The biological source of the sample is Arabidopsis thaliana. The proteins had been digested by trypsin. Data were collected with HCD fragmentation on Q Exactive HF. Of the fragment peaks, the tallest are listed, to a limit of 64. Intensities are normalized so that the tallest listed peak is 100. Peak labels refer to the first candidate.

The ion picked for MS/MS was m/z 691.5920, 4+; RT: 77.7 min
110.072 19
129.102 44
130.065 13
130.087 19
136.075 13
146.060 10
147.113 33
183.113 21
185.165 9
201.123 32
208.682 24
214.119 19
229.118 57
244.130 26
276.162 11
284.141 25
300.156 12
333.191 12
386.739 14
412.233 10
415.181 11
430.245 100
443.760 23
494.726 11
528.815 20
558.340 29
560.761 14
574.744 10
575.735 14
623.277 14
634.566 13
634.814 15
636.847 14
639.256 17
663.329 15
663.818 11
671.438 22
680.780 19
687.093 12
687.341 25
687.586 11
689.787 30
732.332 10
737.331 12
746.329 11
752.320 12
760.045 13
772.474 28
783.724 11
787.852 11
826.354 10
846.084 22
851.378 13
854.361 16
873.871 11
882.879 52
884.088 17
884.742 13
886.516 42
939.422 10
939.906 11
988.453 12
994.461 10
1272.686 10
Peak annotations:
- 147.113: y1 +K
- 333.191: y2 +W
- 430.245: y3 +P
- 558.340: y4 +K
- 772.474: y6 +TL
- 386.739: y6^2+
- 886.516: y7 +N
- 443.760: y7^2+
- 528.815: y9^2+ +GL
- 1272.686: y11 +TD
- 636.847: y11^2+
- 760.045: y19^3+
- 783.724: y20^3+ +A
- 634.566: y22^4+ +AD
- 884.088: y23^3+ +D
- 229.118: b2 +LD
- 300.156: b3 +A
- 415.181: b4 +D
- 623.277: b6 +AH
- 752.320: b7 +E
- 851.378: b8 +V
- 988.453: b9 +H
- 494.726: b9^2+
- 574.744: b10^2+ +C(cam)
- 639.256: b11^2+ +E
- 689.787: b12^2+ +T
- 746.329: b13^2+ +L
- 854.361: b15^2+ +TD
- 882.879: b16^2+ +G
- 939.422: b17^2+ +L
- 129.102: y1-H2O
- 130.087: y1-NH3
- 412.233: y3-H2O
- 680.780: b12-H2O^2+
- 737.331: b13-H2O^2+
- 787.852: b14-H2O^2+
- 873.871: b16-H2O^2+
- 201.123: a2
- 687.093: parent-H2O^4+
- 687.341: parent-NH3^4+
- 284.141: internal-PW
- 110.072: immonium H
- 634.814: y22^4+ 13C
- 687.586: parent-NH3^4+ 13C
Putative peptide: LDADAHEVHC(cam)ETLTDGLNTLKPWK
Confidence in the match: firm, 99%
PTMs: carbamidomethylation on C10; Calculated mass: 2762.3334 Da; Matched intensity: 76%; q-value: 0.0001; Observed mass: 2762.339 Da; Stretches of unproven order: T14-D15, T19-L20